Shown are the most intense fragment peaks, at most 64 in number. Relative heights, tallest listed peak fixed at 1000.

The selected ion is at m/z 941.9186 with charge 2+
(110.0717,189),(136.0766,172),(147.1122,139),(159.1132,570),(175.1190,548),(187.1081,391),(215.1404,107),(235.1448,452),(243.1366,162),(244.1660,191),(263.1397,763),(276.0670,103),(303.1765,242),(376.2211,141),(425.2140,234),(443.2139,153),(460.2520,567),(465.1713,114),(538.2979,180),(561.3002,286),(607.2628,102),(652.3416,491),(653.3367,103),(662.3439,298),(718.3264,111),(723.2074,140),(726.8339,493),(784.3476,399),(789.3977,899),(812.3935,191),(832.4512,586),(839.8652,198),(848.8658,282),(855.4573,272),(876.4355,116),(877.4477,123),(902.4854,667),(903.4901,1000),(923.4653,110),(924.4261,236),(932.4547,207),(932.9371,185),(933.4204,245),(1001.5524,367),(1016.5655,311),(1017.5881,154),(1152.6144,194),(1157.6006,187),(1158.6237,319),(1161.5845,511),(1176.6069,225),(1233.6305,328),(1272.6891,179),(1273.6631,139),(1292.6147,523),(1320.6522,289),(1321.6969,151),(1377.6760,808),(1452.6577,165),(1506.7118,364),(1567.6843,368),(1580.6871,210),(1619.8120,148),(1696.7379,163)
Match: SVEN[+0.9840]C[+57.0215]MC[+57.0215]VLHNLSYR
Confidence in the match: confident
Alternative assignments: -
Modified residues: deamidation on N4, carbamidomethylation on C5 and carbamidomethylation on C7
Elemental formula: C77H123N23O26S3
Precursor mass error: +2.9 ppm
Protein: Plakophilin-1 (PKP1, Q28161)
Position in protein: 451-465
Protein's organism: Bos taurus
Observed mass: 1881.823 Da
Peak assignments: H immonium = 110.0717; Y immonium = 136.0766; a2 = 159.1132; y1 = 175.1190; b2 = 187.1081; N[+0.9840]C[+57.0215] internal = 276.0670; y3 = 425.2140; y4 = 538.2979; y5 = 652.3416; y11++ = 726.8339; y12++ = 784.3476; y6 = 789.3977; y13-H2O++ = 839.8652; y13++ = 848.8658; y7 = 902.4854; y8 = 1001.5524; y9 = 1161.5845; y10 = 1292.6147; y11 = 1452.6577; y12 = 1567.6843; y13 = 1696.7379

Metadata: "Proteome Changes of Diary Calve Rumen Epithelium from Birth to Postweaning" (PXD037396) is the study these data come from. Organism(s): Bos taurus. The sample: strain: Holstein; material: rumen epithelium. The peptides come from proteins digested with trypsin. Spectra were acquired by HCD fragmentation; the instrument was Q Exactive HF.